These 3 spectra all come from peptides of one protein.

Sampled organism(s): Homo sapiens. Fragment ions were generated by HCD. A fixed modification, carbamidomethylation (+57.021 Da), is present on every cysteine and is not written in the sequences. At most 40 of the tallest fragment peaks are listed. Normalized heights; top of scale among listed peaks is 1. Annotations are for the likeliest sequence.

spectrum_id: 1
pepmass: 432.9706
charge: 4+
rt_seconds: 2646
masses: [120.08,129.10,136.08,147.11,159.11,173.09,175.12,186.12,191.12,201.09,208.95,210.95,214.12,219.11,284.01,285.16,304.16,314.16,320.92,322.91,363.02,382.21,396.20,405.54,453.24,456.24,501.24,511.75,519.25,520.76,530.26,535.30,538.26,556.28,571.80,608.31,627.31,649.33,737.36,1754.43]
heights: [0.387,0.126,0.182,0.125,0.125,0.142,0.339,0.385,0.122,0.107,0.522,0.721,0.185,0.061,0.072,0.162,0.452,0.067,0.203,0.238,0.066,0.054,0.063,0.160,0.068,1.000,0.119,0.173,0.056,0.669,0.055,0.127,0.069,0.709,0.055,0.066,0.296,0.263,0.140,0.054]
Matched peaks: 120.08 imm F | 173.09 int. AE-CO | 175.12 y1 | 186.12 a2 | 191.12 int. AF-CO | 201.09 int. AE | 214.12 b2 | 219.11 int. AF | 285.16 b3 | 304.16 y2 | 314.16 y5++ | 456.24 y8++ | 501.24 b5-H2O | 511.75 y9-H2O++ | 519.25 b5 | 520.76 y9++ | 530.26 y4 | 556.28 y10++ | 627.31 y5 | 649.33 y12++
Leading candidate: NVAFSVAEGARPPEER (confidence 0.99)

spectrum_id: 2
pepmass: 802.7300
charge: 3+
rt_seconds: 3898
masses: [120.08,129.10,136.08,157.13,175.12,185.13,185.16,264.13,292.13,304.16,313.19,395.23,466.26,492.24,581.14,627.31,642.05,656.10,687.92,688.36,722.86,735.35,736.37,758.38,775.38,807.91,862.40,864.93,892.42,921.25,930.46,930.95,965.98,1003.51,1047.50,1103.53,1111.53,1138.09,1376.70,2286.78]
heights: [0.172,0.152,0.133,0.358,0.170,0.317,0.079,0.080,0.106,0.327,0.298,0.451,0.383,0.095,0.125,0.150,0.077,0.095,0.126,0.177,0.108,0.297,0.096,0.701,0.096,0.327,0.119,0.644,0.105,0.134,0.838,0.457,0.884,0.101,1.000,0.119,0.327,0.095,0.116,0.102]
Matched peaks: 120.08 imm F | 136.08 imm Y | 157.13 a2 | 175.12 y1 | 185.13 b2 | 264.13 int. QY-CO | 292.13 int. QY | 304.16 y2 | 313.19 b3 | 627.31 y5 | 722.86 y13++ | 758.38 y14++ | 807.91 y15++ | 864.93 y16++ | 930.46 y17++ | 965.98 y18++ | 1047.50 y19++ | 1111.53 y10
Leading candidate: AIQYAMNVAFSVAEGARPPEER (confidence 0.99)

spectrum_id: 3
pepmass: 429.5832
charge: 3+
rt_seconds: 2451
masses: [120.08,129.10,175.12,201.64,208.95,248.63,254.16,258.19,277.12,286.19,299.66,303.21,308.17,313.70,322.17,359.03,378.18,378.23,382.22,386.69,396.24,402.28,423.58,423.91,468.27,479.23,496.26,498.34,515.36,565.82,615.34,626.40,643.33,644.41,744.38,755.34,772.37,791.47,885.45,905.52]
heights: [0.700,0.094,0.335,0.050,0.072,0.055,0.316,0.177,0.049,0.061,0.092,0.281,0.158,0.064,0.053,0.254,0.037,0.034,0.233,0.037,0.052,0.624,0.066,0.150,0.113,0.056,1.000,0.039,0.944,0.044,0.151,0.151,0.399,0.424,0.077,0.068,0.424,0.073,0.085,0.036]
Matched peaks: 120.08 imm F | 175.12 y1 | 201.64 y3++ | 248.63 b4++ | 254.16 b2 | 258.19 y4++ | 277.12 int. FE | 286.19 y2-NH3 | 303.21 y2 | 313.70 y5-H2O++ | 322.17 b5++ | 378.18 b6-NH3++ | 382.22 b3 | 386.69 b6++ | 396.24 y6++ | 402.28 y3 | 423.58 parent-H2O+++ | 423.91 parent-NH3+++ | 468.27 a4 | 479.23 b4-NH3 | 496.26 b4 | 498.34 y4-NH3 | 515.36 y4 | 565.82 y9++ | 615.34 a5 | 626.40 y5-H2O | 643.33 b5 | 644.41 y5 | 744.38 a6 | 755.34 b6-NH3 | 772.37 b6 | 791.47 y6 | 885.45 b7 | 905.52 y7
Leading candidate: RPQNFELVKR (confidence 0.99)

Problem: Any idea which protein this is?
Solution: Matrilin-4 (MATN4, O95460).

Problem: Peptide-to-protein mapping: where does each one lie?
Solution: AIQYAMNVAFSVAEGARPPEER (116-137), NVAFSVAEGARPPEER (122-137), RPQNFELVKR (398-407).

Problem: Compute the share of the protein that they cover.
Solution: Out of 622 residues, 32; that is 5%.